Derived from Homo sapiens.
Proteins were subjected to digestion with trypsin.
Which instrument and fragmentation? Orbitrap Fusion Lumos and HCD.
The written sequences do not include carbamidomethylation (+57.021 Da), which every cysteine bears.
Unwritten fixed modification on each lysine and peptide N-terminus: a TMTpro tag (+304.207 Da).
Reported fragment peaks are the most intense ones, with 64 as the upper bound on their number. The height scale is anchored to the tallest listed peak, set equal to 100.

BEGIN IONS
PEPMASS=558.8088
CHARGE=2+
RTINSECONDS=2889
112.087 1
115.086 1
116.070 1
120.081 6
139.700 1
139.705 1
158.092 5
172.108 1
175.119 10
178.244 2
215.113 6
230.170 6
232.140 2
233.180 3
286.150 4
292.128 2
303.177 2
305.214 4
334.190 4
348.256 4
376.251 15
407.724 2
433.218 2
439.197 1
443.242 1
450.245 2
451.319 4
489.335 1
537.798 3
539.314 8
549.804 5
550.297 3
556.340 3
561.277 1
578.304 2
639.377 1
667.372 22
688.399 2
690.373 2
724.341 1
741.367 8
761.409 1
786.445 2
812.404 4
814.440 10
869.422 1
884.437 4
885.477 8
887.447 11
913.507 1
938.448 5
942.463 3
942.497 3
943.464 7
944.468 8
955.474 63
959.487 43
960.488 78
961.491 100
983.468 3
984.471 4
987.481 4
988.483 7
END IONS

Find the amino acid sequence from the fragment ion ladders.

Converting the precursor at m/z 558.8088 (2+) to neutral mass gives 1115.603 Da.

With water plus a proton (19.018) as the starting point, the y ladder from the C-terminus reads:
y1 175.119: +156.101 = R
y2 232.140: +57.021 = G
y3 303.177: +71.037 = A
y4 450.245: +147.068 = F
y5 578.304: +128.059 = Q
y6 741.367: +163.063 = Y
MH+ minus the last y ion: 375.24 = A with the terminal +304.21

Reading from the N-terminal end, the b series starts at a proton (1.007):
b1 376.251: +375.244 = A with the terminal +304.21
b2 539.314: +163.063 = Y
b3 667.372: +128.058 = Q
b4 814.440: +147.068 = F
b5 885.477: +71.037 = A
b6 942.497: +57.020 = G
Step from the final b ion to the whole peptide (MH+ - H2O): 156.10 = R

Match: AYQFAGR, calculated mass 1115.605 Da.

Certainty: 99%
Marked peaks: y1+ = 175.119 | y2+ = 232.140 | y3+ = 303.177 | y4+ = 450.245 | y5+ = 578.304 | y6+ = 741.367 | b1+ = 376.251 | b2+ = 539.314 | b3+ = 667.372 | b4+ = 814.440 | b5+ = 885.477 | b6+ = 942.497 | y1-NH3+ = 158.092 | y2-NH3+ = 215.113 | y3-NH3+ = 286.150 | y4-NH3+ = 433.218 | y5-NH3+ = 561.277 | y6-NH3+ = 724.341 | a1+ = 348.256 | a3+ = 639.377 | a4+ = 786.445 | precursor-H2O++ = 549.804 | precursor-NH3++ = 550.297 | int. YQF = 439.197 | imm. R-NH3 = 112.087 | imm. F = 120.081 | whole tag = 305.214